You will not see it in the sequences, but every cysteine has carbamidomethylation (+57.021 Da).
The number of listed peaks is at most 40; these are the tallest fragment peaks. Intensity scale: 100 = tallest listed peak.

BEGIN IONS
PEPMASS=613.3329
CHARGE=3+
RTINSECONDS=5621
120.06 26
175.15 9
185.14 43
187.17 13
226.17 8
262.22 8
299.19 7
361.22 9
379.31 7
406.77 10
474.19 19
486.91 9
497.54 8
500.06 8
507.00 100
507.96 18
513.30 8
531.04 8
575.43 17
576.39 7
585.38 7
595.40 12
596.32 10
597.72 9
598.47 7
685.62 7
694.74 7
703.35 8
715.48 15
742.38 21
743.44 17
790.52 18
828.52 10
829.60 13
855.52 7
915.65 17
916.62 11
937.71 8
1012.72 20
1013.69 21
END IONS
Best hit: IANPSFLSAFSQTLVSR
Confidence in the match: confident, 99%
PTMs: none
Precursor mass error: +1.9 ppm
Measured neutral mass: 1836.977 Da
Stretches of unproven order: I1-A2, P4-A9
Annotation: [(120.06, "imm. F"), (175.15, "y1"), (185.14, "b2"), (262.22, "y2"), (299.19, "b3"), (361.22, "y3"), (379.31, "b4-NH3"), (406.77, "b8-H2O++"), (474.19, "y4"), (575.43, "y5"), (576.39, "y5 iso1"), (703.35, "y6"), (715.48, "a7"), (790.52, "y7"), (937.71, "y8")]

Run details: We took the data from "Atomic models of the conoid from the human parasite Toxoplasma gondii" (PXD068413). Origin (species): Toxoplasma gondii. The proteins had been digested by trypsin. Instrument | Orbitrap Eclipse. Low-resolution MS/MS; allow 0.5 m/z on fragment masses.